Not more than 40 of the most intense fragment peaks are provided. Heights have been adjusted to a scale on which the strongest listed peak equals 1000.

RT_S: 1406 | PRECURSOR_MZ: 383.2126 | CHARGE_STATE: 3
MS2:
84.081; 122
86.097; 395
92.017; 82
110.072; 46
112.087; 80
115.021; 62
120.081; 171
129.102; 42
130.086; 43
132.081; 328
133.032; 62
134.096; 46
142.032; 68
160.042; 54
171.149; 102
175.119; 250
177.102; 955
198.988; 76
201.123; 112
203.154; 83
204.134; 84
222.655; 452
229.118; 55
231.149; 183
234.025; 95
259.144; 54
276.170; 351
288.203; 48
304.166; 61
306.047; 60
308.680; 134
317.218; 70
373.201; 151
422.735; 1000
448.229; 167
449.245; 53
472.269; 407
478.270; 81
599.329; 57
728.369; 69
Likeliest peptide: [+57.0215]-FVVEGDLRR (high)
Modifications: carbamidomethylation on the N-terminus | Calculated mass: 1146.6146 Da | Mass error: +1.2 ppm | Matched intensity: 69% | Bond coverage: 6 of 8 | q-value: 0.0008 | Observed mass: 1146.616 Da | Residues whose order the peaks leave open: G5-D6, L7-R8
Ion assignments: {"y7²⁺": 422.74, "a1": 177.10, "y3²⁺": 222.66, "y8²⁺": 472.27, "imm. L/I": 86.10, "a2": 276.17, "y1": 175.12, "imm. F": 120.08, "y6²⁺": 373.20, "y5²⁺": 308.68, "internal VE-CO": 201.12, "imm. R-NH3": 112.09, "y6-NH3": 728.37, "b2": 304.17, "y5-NH3": 599.33, "internal VE": 229.12}

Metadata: Sample details: method: data-dependent acquisition. Protease for the digest: trypsin. Precursor fragmentation: HCD.